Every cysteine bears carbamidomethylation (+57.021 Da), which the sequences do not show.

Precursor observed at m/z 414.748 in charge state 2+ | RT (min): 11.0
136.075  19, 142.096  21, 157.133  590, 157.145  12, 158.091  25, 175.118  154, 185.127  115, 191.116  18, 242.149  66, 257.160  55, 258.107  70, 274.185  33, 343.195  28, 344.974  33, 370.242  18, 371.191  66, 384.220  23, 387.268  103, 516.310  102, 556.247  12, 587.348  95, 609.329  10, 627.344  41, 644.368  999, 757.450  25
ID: ALGAEIVR
Confidence: very high, 99%
Modified residues: none
Molecular formula: C36H65N11O11
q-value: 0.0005
Protein match: Cystathionine beta-synthase (CBS, P35520)
Taxon: Homo sapiens
Fragment annotation:
ion	m/z
a2	157.133
y1-NH3	158.091
y1	175.118
b2	185.127
b3	242.149
y2-NH3	257.160
GAE internal	258.107
y2	274.185
y3-NH3	370.242
LGAE internal	371.191
y3	387.268
y4	516.310
y5	587.348
y6-NH3	627.344
y6	644.368
y7	757.450

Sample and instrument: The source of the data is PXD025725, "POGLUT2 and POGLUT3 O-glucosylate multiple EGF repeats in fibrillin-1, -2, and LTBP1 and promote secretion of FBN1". Biological source: Homo sapiens. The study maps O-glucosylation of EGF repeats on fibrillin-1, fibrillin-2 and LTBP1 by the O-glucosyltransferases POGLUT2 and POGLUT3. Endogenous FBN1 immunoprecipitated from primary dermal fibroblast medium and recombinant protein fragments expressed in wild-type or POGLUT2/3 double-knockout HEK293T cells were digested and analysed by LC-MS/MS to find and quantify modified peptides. Recorded for this sample: strain: HEK293T; material: recombinant protein purified from conditioned medium; genotype: wild type; protein: LTBP1. Proteins were proteolysed with trypsin. Data were collected with HCD fragmentation on Q Exactive.